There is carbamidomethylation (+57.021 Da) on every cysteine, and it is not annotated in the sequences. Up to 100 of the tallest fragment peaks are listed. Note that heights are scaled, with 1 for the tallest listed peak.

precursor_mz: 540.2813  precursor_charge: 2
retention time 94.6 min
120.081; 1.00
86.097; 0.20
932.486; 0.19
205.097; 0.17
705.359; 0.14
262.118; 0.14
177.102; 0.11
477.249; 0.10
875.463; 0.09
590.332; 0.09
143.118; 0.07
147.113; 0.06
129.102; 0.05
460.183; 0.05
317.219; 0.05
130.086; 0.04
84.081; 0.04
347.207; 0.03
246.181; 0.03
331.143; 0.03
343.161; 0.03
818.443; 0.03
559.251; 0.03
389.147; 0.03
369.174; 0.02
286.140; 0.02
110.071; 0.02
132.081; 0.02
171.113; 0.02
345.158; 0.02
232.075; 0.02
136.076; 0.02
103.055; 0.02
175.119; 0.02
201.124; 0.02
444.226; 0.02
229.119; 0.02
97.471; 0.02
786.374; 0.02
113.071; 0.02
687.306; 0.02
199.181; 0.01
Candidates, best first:
#1 FGGLDICAVK 99%
Modified residues: only the fixed ones
Error: -0.1 ppm
Precursor neutral mass: 1078.548 Da
Cleavage: one end was not made by the enzyme
Residues the ladder does not order: none
Peak annotations: Imm-K-NH3 84.081, Imm-L/I 86.097, Imm-F 120.081, y1-H2O 129.102, y1-NH3 130.086, int(GL-CO) 143.118, y1 147.113, int(GL) 171.113, a2 177.102, int(LD-CO) 201.124, b2 205.097, int(LD) 229.119, int(CA) 232.075, y2 246.181, b3 262.118, int(GLD) 286.140, y3 317.219, int(CAV) 331.143, int(GGLD) 343.161, int(ICA) 345.158, int(DIC) 389.147, int(ICAV) 444.226, int(DICA) 460.183, y4 477.249, y5 590.332, y6 705.359, y7 818.443, y8 875.463, y9 932.486

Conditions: This one is from Mus musculus. Sample conditions: genotype: wild type. Protease: trypsin. Acquisition: HCD on Q Exactive Plus.